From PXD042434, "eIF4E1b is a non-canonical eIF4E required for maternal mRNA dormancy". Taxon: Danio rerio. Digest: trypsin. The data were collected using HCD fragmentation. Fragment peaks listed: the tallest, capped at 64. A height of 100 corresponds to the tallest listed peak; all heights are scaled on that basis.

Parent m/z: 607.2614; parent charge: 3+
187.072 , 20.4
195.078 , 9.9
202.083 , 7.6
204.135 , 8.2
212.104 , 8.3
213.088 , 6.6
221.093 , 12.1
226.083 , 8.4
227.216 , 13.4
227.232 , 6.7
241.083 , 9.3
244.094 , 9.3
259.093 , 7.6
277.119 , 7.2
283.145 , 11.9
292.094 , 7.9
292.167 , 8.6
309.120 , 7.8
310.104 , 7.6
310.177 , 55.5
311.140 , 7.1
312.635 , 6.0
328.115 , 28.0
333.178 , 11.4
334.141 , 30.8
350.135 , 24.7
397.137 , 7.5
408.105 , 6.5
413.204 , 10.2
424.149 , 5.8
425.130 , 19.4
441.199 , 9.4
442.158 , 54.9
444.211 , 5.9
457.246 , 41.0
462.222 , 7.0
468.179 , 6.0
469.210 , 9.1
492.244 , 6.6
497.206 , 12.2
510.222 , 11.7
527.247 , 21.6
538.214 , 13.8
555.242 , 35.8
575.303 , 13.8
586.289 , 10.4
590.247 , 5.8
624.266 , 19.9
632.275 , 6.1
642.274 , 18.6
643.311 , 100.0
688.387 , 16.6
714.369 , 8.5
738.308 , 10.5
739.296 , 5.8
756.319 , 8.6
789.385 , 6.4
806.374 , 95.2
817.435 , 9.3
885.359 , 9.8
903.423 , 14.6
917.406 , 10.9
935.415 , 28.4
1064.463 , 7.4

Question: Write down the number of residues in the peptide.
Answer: 15 amino acid residues.

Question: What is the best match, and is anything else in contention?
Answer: NPDDISNEEYGEFYK
Conf.: confident, 99%

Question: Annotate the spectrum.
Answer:
m/z 187.072: int GE
m/z 195.078: b2-NH3
m/z 202.083: int SN
m/z 212.104: b2
m/z 213.088: int PD
m/z 221.093: int YG
m/z 226.083: int NE-H2O
m/z 241.083: int EE-H2O
m/z 244.094: int NE
m/z 259.093: int EE
m/z 277.119: int EF
m/z 283.145: int FY-CO
m/z 292.167: y2-H2O
m/z 309.120: b3-H2O
m/z 310.104: b3-NH3
m/z 310.177: y2
m/z 311.140: int FY
m/z 328.115: int PDD
m/z 334.141: int GEF
m/z 350.135: int EYG
m/z 424.149: b4-H2O
m/z 425.130: b4-NH3
m/z 441.199: int PDDI
m/z 442.158: b4
m/z 444.211: int ISNE
m/z 457.246: y3
m/z 497.206: int YGEF
m/z 527.247: a5
m/z 538.214: b5-NH3
m/z 555.242: b5
m/z 586.289: y4
m/z 624.266: b6-H2O
m/z 642.274: b6
m/z 643.311: y5
m/z 738.308: b7-H2O
m/z 739.296: b7-NH3
m/z 756.319: b7
m/z 806.374: y6
m/z 885.359: b8
m/z 917.406: y7-H2O
m/z 935.415: y7
m/z 1064.463: y8

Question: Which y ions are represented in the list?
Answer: y2, y3, y4, y5, y6, y7 and y8.